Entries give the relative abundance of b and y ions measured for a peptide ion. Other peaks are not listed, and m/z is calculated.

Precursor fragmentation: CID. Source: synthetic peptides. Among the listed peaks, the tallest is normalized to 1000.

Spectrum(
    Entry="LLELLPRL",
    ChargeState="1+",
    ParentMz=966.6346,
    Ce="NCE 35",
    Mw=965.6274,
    mz=np.array([356.218, 385.256, 469.302, 498.340, 582.386, 611.424, 740.466, 835.540, 853.551]),
    intensity=np.array([60, 70, 70, 110, 40, 530, 20, 270, 1000]),
    ann=["b3+", "y3+", "b4+", "y4+", "b5+", "y5+", "y6+", "b7+", "y7+"]
)

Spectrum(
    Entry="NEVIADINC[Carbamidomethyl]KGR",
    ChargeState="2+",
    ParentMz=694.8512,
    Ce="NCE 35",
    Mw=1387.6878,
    mz=np.array([232.140, 244.093, 343.161, 360.235, 374.200, 431.714, 456.245, 467.232, 520.266, 523.774, 527.282, 573.308, 607.795, 634.309, 637.830, 642.309, 747.393, 755.393, 862.420, 869.436, 933.457, 1029.467, 1046.541, 1145.609, 1157.562, 1214.583]),
    intensity=np.array([40, 200, 570, 20, 10, 10, 110, 130, 80, 230, 50, 670, 60, 240, 60, 130, 390, 40, 450, 20, 1000, 60, 680, 130, 20, 30]),
    ann=["y2+", "b2+", "b3+", "y3+", "y6++", "y7++", "b4+", "y8++", "y4+", "y9++", "b5+", "y10++", "b11++", "y5+", "y11++", "b6+", "y6+", "b7+", "y7+", "b8+", "y8+", "b9+", "y9+", "y10+", "b10+", "b11+"]
)

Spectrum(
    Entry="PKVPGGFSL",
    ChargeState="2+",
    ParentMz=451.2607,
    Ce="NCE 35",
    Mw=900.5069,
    mz=np.array([132.102, 219.134, 226.155, 325.223, 342.197, 366.202, 385.713, 422.276, 423.224, 479.298, 480.245, 536.319, 577.298, 676.366, 683.388, 770.420, 804.461]),
    intensity=np.array([40, 240, 380, 730, 70, 40, 660, 200, 130, 20, 40, 60, 1000, 350, 310, 150, 70]),
    ann=["y1+", "y2+", "b2+", "b3+", "b7++", "y3+", "b8++", "b4+", "y4+", "b5+", "y5+", "b6+", "y6+", "y7+", "b7+", "b8+", "y8+"]
)

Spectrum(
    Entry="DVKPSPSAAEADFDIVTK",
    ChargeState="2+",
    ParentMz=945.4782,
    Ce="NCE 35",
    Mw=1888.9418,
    mz=np.array([347.229, 440.250, 460.313, 519.261, 527.282, 575.340, 624.335, 682.341, 711.367, 715.825, 722.408, 725.857, 772.367, 774.383, 782.404, 821.902, 837.435, 838.430, 853.441, 872.425, 887.965, 908.472, 982.484, 1037.515, 1053.521, 1108.552, 1168.548, 1179.589, 1266.621, 1315.616, 1363.674, 1430.643, 1450.706, 1543.728, 1547.759, 1642.796, 1743.844]),
    intensity=np.array([30, 20, 70, 40, 30, 20, 10, 90, 20, 20, 110, 40, 30, 160, 30, 20, 40, 400, 100, 80, 1000, 110, 20, 70, 30, 70, 100, 30, 20, 20, 130, 70, 40, 20, 470, 30, 10]),
    ann=["y3+", "b4+", "y4+", "y9++", "b5+", "y5+", "b6+", "y13++", "b7+", "b14++", "y6+", "y14++", "b15++", "y15++", "b8+", "b16++", "y7+", "y16++", "b9+", "b17++", "y17++", "y8+", "b10+", "y9+", "b11+", "y10+", "b12+", "y11+", "y12+", "b13+", "y13+", "b14+", "y14+", "b15+", "y15+", "b16+", "b17+"]
)